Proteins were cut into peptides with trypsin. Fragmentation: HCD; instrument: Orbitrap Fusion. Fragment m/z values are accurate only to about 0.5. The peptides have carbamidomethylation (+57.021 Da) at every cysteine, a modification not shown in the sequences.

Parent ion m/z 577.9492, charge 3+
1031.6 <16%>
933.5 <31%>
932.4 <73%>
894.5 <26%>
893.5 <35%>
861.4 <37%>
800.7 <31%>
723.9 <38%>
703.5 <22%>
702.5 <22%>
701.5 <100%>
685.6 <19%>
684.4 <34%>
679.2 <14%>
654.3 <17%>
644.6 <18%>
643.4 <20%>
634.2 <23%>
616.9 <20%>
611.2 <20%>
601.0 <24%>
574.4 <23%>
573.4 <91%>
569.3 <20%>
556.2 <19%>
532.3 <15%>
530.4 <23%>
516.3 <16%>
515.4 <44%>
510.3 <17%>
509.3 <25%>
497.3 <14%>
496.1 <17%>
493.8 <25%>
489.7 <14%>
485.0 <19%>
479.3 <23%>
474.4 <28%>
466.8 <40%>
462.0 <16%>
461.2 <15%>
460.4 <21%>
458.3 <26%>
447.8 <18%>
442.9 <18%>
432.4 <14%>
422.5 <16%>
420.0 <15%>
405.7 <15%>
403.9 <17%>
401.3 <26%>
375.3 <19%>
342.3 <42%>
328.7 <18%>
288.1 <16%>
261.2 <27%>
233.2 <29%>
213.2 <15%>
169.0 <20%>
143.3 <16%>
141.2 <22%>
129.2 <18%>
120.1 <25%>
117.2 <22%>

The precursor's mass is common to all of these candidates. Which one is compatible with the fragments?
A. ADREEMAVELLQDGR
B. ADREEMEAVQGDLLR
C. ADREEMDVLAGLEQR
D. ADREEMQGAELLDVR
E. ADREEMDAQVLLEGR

Answer B: ADREEMEAVQGDLLR. b and y ion matches: 4 for A, 11 for B, 4 for C, 1 for D and 4 for E.

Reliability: firm
Peak labels: y_3 at 401.3; y_5 at 573.4; y_6 at 701.5; y_7 at 800.7; b_7 at 861.4; b_8 at 932.4; b_8(2+) at 466.8; b_9 at 1031.6; y_6-NH3 at 684.4; y_5 iso1 at 574.4; y_6-NH3 iso1 at 685.6; y_6 iso1 at 702.5; b_8 iso1 at 933.5